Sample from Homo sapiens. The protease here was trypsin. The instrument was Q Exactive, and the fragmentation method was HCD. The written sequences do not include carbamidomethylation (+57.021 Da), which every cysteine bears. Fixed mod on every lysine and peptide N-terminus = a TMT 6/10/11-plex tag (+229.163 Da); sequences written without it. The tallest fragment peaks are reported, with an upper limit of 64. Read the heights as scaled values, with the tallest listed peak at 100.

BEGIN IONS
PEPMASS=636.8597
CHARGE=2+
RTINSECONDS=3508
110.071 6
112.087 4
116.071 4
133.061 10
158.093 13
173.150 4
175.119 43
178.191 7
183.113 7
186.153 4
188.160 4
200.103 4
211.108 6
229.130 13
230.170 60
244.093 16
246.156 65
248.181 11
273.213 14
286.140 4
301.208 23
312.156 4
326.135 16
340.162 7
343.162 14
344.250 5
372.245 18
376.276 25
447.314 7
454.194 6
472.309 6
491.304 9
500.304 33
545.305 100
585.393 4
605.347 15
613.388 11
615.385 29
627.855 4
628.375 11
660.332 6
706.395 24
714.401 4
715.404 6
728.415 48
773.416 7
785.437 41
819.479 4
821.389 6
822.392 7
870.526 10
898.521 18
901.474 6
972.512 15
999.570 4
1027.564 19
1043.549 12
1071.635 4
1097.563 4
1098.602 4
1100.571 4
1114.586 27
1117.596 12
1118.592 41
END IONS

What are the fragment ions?
112.087 → imm(R-NH3)
158.093 → y1-NH3
175.119 → y1
200.103 → int AQ
229.130 → y2-NH3
230.170 → intact tag
246.156 → y2
273.213 → a1
286.140 → int LDG
301.208 → b1
344.250 → a2
372.245 → b2
472.309 → a3
500.304 → b3
545.305 → y5
585.393 → a4
613.388 → b4
627.855 → parent-H2O++
660.332 → y6
728.415 → b5
773.416 → y7
785.437 → b6
870.526 → a7
898.521 → b7
901.474 → y8
972.512 → y9
999.570 → a8
1027.564 → b8
1098.602 → b9

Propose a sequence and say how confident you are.
AAQLDGLEAR (0.99)